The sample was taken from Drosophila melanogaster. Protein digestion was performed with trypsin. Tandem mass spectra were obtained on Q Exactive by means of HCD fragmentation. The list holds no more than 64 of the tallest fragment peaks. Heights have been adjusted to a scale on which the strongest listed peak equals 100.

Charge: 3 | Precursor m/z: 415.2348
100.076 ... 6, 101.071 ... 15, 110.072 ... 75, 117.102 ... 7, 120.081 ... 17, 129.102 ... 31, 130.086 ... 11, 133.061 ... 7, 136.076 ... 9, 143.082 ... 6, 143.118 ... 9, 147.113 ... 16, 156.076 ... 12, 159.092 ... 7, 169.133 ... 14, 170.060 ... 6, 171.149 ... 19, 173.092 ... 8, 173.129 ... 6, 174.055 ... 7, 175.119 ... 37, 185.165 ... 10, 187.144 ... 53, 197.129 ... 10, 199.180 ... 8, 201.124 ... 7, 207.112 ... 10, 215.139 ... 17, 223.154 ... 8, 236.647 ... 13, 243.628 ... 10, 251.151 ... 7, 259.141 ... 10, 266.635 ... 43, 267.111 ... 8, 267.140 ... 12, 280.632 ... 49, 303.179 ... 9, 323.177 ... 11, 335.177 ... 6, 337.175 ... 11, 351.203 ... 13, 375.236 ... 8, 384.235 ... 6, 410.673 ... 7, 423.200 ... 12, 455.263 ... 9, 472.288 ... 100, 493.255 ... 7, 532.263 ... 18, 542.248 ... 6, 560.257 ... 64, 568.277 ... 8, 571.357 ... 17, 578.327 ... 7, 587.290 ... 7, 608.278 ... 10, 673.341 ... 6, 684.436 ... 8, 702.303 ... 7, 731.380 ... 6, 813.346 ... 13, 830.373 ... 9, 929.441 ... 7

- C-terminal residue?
  Arginine (R)

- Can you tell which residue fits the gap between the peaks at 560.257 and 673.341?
  Gap 113.084: leucine or isoleucine (L/I), residue mass 113.084.

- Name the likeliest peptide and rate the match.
  1. HLDGHLVPVTR (confident, 99%)

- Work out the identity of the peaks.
  175.119 y1 | 375.236 y3 | 472.288 y4 | 236.647 y4++ | 571.357 y5 | 684.436 y6 | 251.151 b2 | 423.200 b4 | 560.257 b5 | 280.632 b5++ | 673.341 b6 | 337.175 b6++ | 259.141 y2-NH3 | 455.263 y4-NH3 | 542.248 b5-H2O | 223.154 a2 | 532.263 a5 | 169.133 int VP-CO | 173.129 int VT-CO | 197.129 int VP | 201.124 int VT | 110.072 H immonium

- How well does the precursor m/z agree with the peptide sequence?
  theoretical_mz=415.2350; error=-0.6 ppm.

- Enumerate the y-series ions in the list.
  y1, y3, y4, y5 and y6.

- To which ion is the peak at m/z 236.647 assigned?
  The identity of the m/z 236.647 peak is y4++: the last 4 residues (PVTR), charge 2+.